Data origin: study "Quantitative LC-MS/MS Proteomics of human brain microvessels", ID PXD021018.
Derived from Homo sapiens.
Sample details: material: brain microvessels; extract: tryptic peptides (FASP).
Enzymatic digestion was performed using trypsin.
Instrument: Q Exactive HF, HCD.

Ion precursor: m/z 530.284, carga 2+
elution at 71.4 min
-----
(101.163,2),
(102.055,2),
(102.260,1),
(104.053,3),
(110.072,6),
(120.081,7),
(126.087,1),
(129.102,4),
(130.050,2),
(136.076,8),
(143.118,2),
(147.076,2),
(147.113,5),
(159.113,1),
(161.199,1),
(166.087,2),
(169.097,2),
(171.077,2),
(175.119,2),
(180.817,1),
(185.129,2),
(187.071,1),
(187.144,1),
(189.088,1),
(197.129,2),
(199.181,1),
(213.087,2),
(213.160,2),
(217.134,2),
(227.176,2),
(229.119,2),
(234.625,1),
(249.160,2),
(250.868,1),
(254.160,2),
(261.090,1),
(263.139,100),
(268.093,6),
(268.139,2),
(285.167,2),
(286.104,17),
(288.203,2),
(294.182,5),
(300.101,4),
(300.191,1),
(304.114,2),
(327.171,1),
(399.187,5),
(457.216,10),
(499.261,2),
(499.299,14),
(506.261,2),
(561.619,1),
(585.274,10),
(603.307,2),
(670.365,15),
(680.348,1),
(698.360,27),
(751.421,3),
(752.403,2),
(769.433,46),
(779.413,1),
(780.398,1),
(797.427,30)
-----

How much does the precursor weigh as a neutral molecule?
By the relation M = (m/z − 1.00728) × 2, M is 1058.553 Da.

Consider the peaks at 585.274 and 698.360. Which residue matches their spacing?
With a residue mass of 113.084, leucine or isoleucine (L/I) matches the gap of 113.086.

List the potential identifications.
QRGDQLVPF (firm, 99%)

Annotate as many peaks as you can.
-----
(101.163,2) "unassigned",
(102.055,2) "unassigned",
(102.260,1) "unassigned",
(104.053,3) "unassigned",
(110.072,6) "unassigned",
(120.081,7) "imm F",
(126.087,1) "unassigned",
(129.102,4) "unassigned",
(130.050,2) "unassigned",
(136.076,8) "unassigned",
(143.118,2) "unassigned",
(147.076,2) "unassigned",
(147.113,5) "unassigned",
(159.113,1) "unassigned",
(161.199,1) "unassigned",
(166.087,2) "y(1)",
(169.097,2) "unassigned",
(171.077,2) "unassigned",
(175.119,2) "unassigned",
(180.817,1) "unassigned",
(185.129,2) "unassigned",
(187.071,1) "unassigned",
(187.144,1) "unassigned",
(189.088,1) "unassigned",
(197.129,2) "internal-VP",
(199.181,1) "unassigned",
(213.087,2) "unassigned",
(213.160,2) "internal-LV",
(217.134,2) "unassigned",
(227.176,2) "unassigned",
(229.119,2) "unassigned",
(234.625,1) "unassigned",
(249.160,2) "unassigned",
(250.868,1) "unassigned",
(254.160,2) "unassigned",
(261.090,1) "unassigned",
(263.139,100) "y(2)",
(268.093,6) "unassigned",
(268.139,2) "b(2)-NH3",
(285.167,2) "b(2)",
(286.104,17) "unassigned",
(288.203,2) "unassigned",
(294.182,5) "unassigned",
(300.101,4) "unassigned",
(300.191,1) "unassigned",
(304.114,2) "unassigned",
(327.171,1) "unassigned",
(399.187,5) "unassigned",
(457.216,10) "b(4)",
(499.261,2) "unassigned",
(499.299,14) "unassigned",
(506.261,2) "unassigned",
(561.619,1) "unassigned",
(585.274,10) "b(5)",
(603.307,2) "unassigned",
(670.365,15) "a(6)",
(680.348,1) "b(6)-H2O",
(698.360,27) "b(6)",
(751.421,3) "unassigned",
(752.403,2) "unassigned",
(769.433,46) "a(7)",
(779.413,1) "b(7)-H2O",
(780.398,1) "b(7)-NH3",
(797.427,30) "b(7)"
-----

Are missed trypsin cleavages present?
Missed cleavages: 1; C-terminal to R2.